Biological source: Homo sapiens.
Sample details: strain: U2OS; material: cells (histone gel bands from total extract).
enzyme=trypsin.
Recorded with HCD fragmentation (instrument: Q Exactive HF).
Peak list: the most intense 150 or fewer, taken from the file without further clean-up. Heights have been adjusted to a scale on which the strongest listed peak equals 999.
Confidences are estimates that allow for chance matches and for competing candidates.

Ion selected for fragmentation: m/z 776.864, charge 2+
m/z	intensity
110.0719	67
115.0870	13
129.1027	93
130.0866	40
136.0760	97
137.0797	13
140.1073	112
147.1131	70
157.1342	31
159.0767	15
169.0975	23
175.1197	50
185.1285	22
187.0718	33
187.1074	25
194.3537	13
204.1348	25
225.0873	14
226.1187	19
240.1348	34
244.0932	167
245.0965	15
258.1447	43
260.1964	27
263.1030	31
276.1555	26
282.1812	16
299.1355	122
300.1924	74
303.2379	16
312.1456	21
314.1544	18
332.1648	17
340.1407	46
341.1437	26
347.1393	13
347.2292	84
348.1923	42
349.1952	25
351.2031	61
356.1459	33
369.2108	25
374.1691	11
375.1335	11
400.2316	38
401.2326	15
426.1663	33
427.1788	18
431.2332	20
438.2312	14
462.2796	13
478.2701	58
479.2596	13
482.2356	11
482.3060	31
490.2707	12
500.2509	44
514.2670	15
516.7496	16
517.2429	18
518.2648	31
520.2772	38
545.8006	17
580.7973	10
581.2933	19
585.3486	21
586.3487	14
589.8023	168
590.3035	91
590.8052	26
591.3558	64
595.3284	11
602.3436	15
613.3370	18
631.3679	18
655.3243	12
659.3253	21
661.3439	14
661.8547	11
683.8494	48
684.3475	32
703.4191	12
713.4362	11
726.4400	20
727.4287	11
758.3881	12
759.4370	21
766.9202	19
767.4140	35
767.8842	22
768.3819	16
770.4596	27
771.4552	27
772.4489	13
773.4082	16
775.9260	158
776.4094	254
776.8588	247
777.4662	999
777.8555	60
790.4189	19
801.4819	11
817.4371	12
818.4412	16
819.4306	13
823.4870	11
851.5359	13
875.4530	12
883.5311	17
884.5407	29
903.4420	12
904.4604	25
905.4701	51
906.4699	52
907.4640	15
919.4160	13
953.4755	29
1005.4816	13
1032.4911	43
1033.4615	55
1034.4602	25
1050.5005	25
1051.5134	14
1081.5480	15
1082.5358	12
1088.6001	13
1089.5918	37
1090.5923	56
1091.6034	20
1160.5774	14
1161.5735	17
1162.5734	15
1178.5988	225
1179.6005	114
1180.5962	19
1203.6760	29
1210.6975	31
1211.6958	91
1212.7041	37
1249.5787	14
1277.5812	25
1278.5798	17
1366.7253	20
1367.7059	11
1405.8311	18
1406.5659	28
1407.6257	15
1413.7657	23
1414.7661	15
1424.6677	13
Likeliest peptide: GEGMPQYRNPFEK
Confidence: 99%
Formula: C68H101N19O21S | Theoretical neutral mass: 1551.7140 Da | Explained intensity: 26% | Cleavages seen: 10 of 12 | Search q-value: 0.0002 | Source protein: DnaJ homolog subfamily A member 2 (DNAJA2, O60884) | Protein's organism: Homo sapiens | Measured neutral mass: 1551.713 Da | Residues whose order the peaks leave open: G1-E2, P10-F11
Assigned peaks: [(1178.5988, "y9"), (589.8023, "y9++"), (244.0932, "b3"), (1179.6005, "y9 isotope"), (136.0760, "imm Y"), (129.1027, "y1-H2O"), (590.3035, "y9++ isotope"), (147.1131, "y1"), (1033.4615, "b9"), (258.1447, "y2-H2O"), (130.0866, "y1-NH3"), (520.2772, "y4"), (187.0718, "b2"), (953.4755, "y7"), (590.8052, "y9++ 2nd isotope"), (276.1555, "y2"), (1034.4602, "b9 isotope"), (1277.5812, "b11"), (659.3253, "internal PQYRN"), (1180.5962, "y9 2nd isotope"), (790.4189, "y6"), (581.2933, "y9-NH3++"), (1161.5735, "y9-NH3"), (1278.5798, "b11 isotope"), (159.0767, "a2"), (245.0965, "b3 isotope"), (1081.5480, "y8"), (1162.5734, "y9-NH3 isotope"), (1160.5774, "y9-H2O"), (1249.5787, "a11"), (347.1393, "a4"), (919.4160, "b8"), (137.0797, "imm Y isotope"), (655.3243, "y10++"), (375.1335, "b4"), (374.1691, "internal PFE"), (580.7973, "y9-H2O++")]